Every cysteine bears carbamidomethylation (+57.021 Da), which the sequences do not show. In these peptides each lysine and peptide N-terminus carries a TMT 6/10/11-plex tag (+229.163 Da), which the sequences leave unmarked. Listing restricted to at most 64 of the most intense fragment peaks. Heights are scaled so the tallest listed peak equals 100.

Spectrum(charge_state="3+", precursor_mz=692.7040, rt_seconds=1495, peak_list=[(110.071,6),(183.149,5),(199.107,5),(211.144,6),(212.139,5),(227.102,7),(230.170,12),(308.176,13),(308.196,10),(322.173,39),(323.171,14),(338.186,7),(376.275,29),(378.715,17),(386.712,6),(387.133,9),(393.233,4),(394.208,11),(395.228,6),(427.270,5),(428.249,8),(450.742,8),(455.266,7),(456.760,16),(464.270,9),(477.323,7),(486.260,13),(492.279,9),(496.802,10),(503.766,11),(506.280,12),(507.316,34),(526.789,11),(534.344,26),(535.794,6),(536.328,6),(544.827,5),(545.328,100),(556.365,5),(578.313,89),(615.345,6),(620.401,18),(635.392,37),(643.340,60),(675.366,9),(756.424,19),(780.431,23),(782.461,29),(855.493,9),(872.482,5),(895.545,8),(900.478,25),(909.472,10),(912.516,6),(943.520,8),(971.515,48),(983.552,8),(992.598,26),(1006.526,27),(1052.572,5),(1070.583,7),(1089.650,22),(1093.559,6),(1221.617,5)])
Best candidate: EFHIVGASPECLMK, confident
Modified residues: only the fixed ones | Theoretical neutral mass: 2075.0949 Da | Error: -2.3 ppm | Share of listed intensity explained: 42% | Bonds covered: 12 of 13 | From protein: Anthranilate synthase component I-like protein (CTHT_0045450, G0S9D5) | Position in protein: 503-516 | Taxon: Chaetomium thermophilum | Observed mass: 2075.090 Da
Matched peaks: y1 = 376.275; y2 = 507.316; y3 = 620.401; y4 = 780.431; y5 = 909.472; y6 = 1006.526; y6^2+ = 503.766; y7 = 1093.559; y9 = 1221.617; b2 = 506.280; b3 = 643.340; b3^2+ = 322.173; b4 = 756.424; b4^2+ = 378.715; b5 = 855.493; b5^2+ = 428.249; b6 = 912.516; b6^2+ = 456.760; b7 = 983.552; b7^2+ = 492.279; b8 = 1070.583; b8^2+ = 535.794; b8-H2O = 1052.572; b8-H2O^2+ = 526.789; a3 = 615.345; PEC internal = 387.133; imm. H = 110.071; whole tag = 230.170

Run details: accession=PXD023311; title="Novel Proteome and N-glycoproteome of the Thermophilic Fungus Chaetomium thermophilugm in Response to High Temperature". Sampled organism(s): Thermochaetoides thermophila. Proteins were subjected to digestion with trypsin. MS/MS on Q Exactive Plus, fragmentation by HCD.